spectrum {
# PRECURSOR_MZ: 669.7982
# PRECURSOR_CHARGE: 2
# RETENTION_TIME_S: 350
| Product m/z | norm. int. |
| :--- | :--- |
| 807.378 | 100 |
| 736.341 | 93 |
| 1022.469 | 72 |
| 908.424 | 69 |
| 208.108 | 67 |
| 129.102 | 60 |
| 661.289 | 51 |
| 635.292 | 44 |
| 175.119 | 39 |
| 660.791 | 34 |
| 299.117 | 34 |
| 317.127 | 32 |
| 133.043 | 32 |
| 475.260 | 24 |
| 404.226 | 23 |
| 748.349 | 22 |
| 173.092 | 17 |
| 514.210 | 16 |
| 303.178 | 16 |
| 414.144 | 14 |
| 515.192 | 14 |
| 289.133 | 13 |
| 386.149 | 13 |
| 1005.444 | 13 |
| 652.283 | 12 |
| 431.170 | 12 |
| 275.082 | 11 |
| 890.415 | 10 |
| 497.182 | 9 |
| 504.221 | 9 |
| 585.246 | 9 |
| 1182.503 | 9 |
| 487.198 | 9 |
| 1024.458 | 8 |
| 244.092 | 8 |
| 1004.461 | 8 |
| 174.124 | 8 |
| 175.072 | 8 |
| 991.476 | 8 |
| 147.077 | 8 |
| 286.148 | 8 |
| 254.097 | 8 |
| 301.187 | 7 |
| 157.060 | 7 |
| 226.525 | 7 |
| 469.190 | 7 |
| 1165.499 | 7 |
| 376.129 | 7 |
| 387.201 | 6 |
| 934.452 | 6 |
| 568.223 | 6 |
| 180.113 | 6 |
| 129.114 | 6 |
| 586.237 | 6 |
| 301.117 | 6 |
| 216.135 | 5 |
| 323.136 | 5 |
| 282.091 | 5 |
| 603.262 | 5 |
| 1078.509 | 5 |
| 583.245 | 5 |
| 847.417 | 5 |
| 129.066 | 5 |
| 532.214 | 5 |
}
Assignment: [Formyl]-KC[Carbamidomethyl]NTATC[Carbamidomethyl]ATQR
Estimated probability: 85%
Formula: C50H87N19O20S2
Precursor mass error: +0.2 ppm
Explained intensity: 77%
Backbone bonds with an ion: 10 of 10
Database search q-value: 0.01
Protein: Islet amyloid polypeptide (IAPP, P10997)
Measured neutral mass: 1337.582 Da
Residues the ladder does not order: none
Annotation: 129.102 a1, 129.114 imm R, 133.043 imm C(cam), 173.092 int. TA, 175.119 y1, 275.082 int. C[Carbamidomethyl]N, 286.148 y2-NH3, 289.133 a2, 299.117 b2-H2O, 303.178 y2, 317.127 b2, 376.129 int. C[Carbamidomethyl]NT, 387.201 y3-NH3, 404.226 y3, 414.144 b3-NH3, 431.170 b3, 475.260 y4, 504.221 a4, 514.210 b4-H2O, 515.192 b4-NH3, 532.214 b4, 583.245 y10-NH3 2+, 585.246 b5-H2O, 586.237 b5-NH3, 603.262 b5, 635.292 y5, 660.791 precursor-H2O 2+, 661.289 precursor-NH3 2+, 736.341 y6, 807.378 y7, 890.415 y8-H2O, 908.424 y8, 1004.461 y9-H2O, 1005.444 y9-NH3, 1022.469 y9, 1182.503 y10

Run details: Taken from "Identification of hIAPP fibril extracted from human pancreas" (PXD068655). Source species: Homo sapiens. Recorded for this sample: material: pancreas, extracted amyloid fibrils; extract: HFIP-treated fibrils, SDS-PAGE gel band at hIAPP size, in-gel tryptic digest. The peptides come from proteins digested with trypsin. Instrument = Q Exactive; fragmentation = HCD.